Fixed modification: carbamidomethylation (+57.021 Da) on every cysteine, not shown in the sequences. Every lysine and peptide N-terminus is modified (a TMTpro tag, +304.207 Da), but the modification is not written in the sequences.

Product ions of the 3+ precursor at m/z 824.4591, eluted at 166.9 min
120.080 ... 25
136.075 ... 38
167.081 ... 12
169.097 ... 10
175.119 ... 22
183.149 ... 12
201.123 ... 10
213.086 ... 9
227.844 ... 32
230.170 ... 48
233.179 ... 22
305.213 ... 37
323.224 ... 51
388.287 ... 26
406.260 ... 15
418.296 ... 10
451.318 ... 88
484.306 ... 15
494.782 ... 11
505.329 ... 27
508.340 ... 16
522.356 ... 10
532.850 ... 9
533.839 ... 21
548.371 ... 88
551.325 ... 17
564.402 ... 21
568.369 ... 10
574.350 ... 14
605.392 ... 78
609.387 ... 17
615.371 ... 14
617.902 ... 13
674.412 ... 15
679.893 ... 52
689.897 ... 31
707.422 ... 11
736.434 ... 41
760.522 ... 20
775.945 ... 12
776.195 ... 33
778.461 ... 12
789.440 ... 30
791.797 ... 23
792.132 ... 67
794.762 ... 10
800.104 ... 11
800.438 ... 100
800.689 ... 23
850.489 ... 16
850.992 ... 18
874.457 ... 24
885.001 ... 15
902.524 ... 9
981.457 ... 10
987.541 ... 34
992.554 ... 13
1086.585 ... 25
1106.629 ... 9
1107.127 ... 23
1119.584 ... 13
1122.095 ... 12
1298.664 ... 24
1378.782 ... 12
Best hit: TKEVYELLDS[+79.9663]PGK
Probability correct: 0.99
Modifications: phosphorylation on S10 | Chemical formula: C90[13C]21H183N18[15N]6O35P | Bond coverage: 10 of 12 | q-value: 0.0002 | Protein: Bifunctional phosphoribosylaminoimidazole carboxylase/phosphoribosylaminoimidazole succinocarboxamide synthetase (PAICS, P22234) | Taxon: Homo sapiens | Order not fixed by the main ion series: K2-E3, L8-D9
Fragment assignments:
  136.08 imm Y
  305.21 whole tag
  406.26 b1
  451.32 y1
  484.31 b3 2+
  508.34 y2
  533.84 b4 2+
  605.39 y3
  615.37 b5 2+
  674.41 y4-H3PO4
  679.89 b6 2+
  736.43 b7 2+
  789.44 y5-H3PO4
  791.80 p-H3PO4 3+
  850.49 b9 2+
  850.99 b9 2+ isotope
  885.00 b10-H3PO4 2+
  902.52 y6-H3PO4

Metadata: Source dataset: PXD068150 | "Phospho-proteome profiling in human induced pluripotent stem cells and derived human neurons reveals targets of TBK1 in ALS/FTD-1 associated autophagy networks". Biological source: Homo sapiens. Recorded for this sample: method: TMTpro 18-plex, Orbitrap HCD MS2. Digestion: trypsin. Peptides were fragmented with HCD.